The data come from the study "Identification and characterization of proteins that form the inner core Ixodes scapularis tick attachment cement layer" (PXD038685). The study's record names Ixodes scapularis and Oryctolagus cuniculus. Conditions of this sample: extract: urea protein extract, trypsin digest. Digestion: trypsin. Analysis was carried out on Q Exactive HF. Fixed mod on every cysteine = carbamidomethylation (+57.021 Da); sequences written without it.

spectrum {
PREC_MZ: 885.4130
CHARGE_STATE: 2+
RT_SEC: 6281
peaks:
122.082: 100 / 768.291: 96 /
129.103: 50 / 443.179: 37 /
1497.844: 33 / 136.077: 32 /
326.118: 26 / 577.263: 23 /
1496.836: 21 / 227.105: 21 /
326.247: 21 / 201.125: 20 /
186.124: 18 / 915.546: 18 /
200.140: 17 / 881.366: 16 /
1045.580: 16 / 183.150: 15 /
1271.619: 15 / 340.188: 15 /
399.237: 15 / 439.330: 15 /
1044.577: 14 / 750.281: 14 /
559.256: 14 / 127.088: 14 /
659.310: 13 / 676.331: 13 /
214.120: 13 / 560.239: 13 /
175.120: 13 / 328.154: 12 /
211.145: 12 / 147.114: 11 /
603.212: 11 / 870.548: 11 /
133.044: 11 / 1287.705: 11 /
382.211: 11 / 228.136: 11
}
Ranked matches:
1. TFDNVVVNLPETDCF, probability 0.90
Modified residues: only the fixed ones
Theoretical neutral mass: 1768.7978 Da
Precursor error: +7.7 ppm
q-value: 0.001
Cleavage: one end was not made by the enzyme
Matched peaks:
326.118 y2
768.291 y6
881.366 y7
577.263 b5
676.331 b6
750.281 y6-H2O
559.256 b5-H2O
560.239 b5-NH3
659.310 b6-NH3
340.188 int LPE
443.179 int PETD
603.212 int PETDC
133.044 imm C(cam)